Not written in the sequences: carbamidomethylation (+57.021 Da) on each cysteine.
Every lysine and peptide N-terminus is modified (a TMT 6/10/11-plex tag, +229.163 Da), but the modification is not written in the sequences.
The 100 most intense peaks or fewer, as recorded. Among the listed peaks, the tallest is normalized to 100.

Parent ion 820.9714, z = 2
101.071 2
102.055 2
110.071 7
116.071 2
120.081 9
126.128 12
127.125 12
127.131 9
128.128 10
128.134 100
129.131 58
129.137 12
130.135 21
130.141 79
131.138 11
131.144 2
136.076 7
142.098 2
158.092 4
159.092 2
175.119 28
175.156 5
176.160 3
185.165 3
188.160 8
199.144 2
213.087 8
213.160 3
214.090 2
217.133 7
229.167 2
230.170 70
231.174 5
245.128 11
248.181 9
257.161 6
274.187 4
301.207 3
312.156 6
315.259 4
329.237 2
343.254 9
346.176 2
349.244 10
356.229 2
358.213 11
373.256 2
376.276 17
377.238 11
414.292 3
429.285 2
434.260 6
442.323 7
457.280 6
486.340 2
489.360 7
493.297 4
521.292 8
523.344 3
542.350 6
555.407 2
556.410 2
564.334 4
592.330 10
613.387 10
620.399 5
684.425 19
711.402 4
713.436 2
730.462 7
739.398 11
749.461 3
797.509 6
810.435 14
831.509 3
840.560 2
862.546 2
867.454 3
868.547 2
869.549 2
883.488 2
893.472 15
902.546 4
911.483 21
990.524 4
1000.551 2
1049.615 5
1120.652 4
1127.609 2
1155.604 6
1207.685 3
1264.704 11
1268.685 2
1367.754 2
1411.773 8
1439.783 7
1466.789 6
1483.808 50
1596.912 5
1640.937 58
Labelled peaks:
| m/z | ion |
|---|---|
| 175.119 | y1 +R |
| 274.187 | y2 +V |
| 373.256 | y3 +V |
| 486.340 | y4 +L |
| 730.462 | y6 +PF |
| 831.509 | y7 +T |
| 902.546 | y8 +A |
| 1049.615 | y9 +F |
| 1120.652 | y10 +A |
| 1207.685 | y11 +S |
| 1264.704 | y12 +G |
| 377.238 | b1 +F |
| 434.260 | b2 +G |
| 521.292 | b3 +S |
| 592.330 | b4 +A |
| 739.398 | b5 +F |
| 810.435 | b6 +A |
| 911.483 | b7 +T |
| 1155.604 | b9 +PF |
| 1268.685 | b10 +L |
| 1367.754 | b11 +V |
| 158.092 | y1-17 |
| 257.161 | y2-17 |
| 356.229 | y3-17 |
| 713.436 | y6-17 |
| 893.472 | b7-18 |
| 990.524 | b8-18 |
| 349.244 | a1 |
| 493.297 | a3 |
| 564.334 | a4 |
| 711.402 | a5 |
| 883.488 | a7 |
| 1127.609 | a9 |
| 1640.937 | parent |
| 346.176 | internal TPF |
| 358.213 | internal PFL |
| 457.280 | internal PFLV |
| 120.081 | Imm-F |
| 230.170 | cleaved tag |
| 126.128 | tag reporter |
| 127.125 | tag reporter |
| 127.131 | tag reporter |
| 128.128 | tag reporter |
| 128.134 | tag reporter |
| 129.131 | tag reporter |
| 129.137 | tag reporter |
| 130.135 | tag reporter |
| 130.141 | tag reporter |
| 131.138 | tag reporter |
| 131.144 | tag reporter |
| 231.174 | cleaved tag iso1 |
Call: FGSAFATPFLVVR
Confidence in the match: firm, 99%
Precursor error: -0.4 ppm
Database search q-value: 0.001
Observed mass: 1639.928 Da
Specificity: one end was not made by the enzyme
Order not shown by the fragments: P8-F9

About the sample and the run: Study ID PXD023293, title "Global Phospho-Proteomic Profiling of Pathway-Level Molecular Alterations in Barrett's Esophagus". Sample from Homo sapiens. Recorded for this sample: material: esophageal biopsy; multiplexed: Barrett's esophagus, paired adjacent normal and non-Barrett's control biopsies. Proteolytic enzyme: trypsin. MS instrument: Q Exactive HF-X. Fragment peaks have been charge-reduced to 1+ wherever their charge could be determined.